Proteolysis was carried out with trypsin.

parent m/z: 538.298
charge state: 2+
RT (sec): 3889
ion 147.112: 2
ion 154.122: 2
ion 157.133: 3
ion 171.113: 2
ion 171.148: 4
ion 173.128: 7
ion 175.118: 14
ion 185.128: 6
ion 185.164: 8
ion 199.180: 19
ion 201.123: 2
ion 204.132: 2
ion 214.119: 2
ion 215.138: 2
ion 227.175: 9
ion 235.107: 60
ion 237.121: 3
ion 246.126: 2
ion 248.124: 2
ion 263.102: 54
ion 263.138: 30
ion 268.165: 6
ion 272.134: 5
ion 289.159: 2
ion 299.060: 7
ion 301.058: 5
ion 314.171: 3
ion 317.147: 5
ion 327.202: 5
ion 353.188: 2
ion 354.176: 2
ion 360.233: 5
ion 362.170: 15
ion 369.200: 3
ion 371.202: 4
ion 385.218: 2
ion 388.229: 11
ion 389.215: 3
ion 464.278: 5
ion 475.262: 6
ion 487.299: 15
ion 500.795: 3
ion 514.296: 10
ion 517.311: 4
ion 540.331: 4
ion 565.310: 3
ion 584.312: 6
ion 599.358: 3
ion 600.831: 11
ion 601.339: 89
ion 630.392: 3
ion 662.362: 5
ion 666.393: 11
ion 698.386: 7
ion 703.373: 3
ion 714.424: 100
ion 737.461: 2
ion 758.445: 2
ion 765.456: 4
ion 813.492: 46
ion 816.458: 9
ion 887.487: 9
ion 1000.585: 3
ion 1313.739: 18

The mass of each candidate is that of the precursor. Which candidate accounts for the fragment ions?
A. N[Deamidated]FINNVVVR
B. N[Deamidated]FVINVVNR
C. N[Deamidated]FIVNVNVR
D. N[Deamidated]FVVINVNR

Candidate B. Matches among the b and y ions: 3 for A, 9 for B, 7 for C and 7 for D.

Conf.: very high, 98%
Peak labels: 175.118 -> y1; 289.159 -> y2; 388.229 -> y3; 487.299 -> y4; 601.339 -> y5; 714.424 -> y6; 813.492 -> y7; 263.102 -> b2; 362.170 -> b3; 272.134 -> y2-NH3; 371.202 -> y3-NH3; 584.312 -> y5-NH3; 235.107 -> a2; 214.119 -> internal NV; 327.202 -> internal VIN